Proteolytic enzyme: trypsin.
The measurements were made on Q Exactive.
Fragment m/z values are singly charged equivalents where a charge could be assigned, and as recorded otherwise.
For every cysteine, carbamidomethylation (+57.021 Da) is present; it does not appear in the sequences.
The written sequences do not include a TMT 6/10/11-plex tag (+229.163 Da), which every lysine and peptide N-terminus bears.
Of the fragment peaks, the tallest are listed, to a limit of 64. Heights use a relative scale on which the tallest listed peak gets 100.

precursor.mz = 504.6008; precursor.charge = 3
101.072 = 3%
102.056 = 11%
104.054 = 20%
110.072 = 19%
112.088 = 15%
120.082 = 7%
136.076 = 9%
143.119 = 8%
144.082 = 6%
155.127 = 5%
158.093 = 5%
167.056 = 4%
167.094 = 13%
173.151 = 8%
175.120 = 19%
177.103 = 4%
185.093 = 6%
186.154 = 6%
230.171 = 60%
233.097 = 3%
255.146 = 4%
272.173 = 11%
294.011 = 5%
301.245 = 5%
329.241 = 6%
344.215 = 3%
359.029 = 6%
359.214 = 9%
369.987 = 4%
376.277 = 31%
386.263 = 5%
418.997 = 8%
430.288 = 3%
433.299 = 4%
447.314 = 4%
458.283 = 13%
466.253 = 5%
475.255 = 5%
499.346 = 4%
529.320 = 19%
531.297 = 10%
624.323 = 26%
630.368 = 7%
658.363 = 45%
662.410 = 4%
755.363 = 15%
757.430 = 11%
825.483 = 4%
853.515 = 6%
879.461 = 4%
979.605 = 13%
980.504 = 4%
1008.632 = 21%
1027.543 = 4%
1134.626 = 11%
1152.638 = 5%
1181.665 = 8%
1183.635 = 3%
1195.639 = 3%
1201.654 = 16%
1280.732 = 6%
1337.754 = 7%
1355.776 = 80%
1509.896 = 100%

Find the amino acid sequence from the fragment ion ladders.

The precursor, m/z 504.6008 with charge state 3+, has neutral mass 1510.781 Da.

Stepping through the y ions from the C-terminus, beginning from water plus a proton (19.018):
y1 175.120: +156.102 = R
y2 272.173: +97.053 = P
y4 466.253: +194.080 = a gap that may be G + H (this step gives no order)
y6 624.323: +158.070 = a gap that may be A + S, or G + T (this step gives no order)
y7 755.363: +131.040 = M
Step from the final y ion to the whole peptide (MH+): 756.42 = a gap that this step does not resolve

b series, read from the N-terminus, starting from a proton (1.007):
b1 359.214: +358.207 = E with the terminal +229.16
b2 458.283: +99.069 = V
b3 529.320: +71.037 = A
b4 658.363: +129.043 = E
b5 757.430: +99.067 = V

That gives EVAEVM(158.070 Da)(194.080 Da)PR; these steps do not settle the rest.

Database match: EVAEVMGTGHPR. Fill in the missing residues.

GT accounts for the 158.070 gap (calc. 158.069).
GH accounts for the 194.080 gap (calc. 194.080).
Whole peptide: calculated 1510.777 Da, measured 1510.781.

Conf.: confident
Identified fragments:
immonium E: 102.06
immonium M: 104.05
immonium H: 110.07
immonium R-17: 112.09
y1-17: 158.09
y1: 175.12
cleaved tag: 230.17
y2-17: 255.15
y2: 272.17
b1: 359.21
a2: 430.29
b2: 458.28
y4: 466.25
b3: 529.32
y6: 624.32
a4: 630.37
b4: 658.36
y7: 755.36
b5: 757.43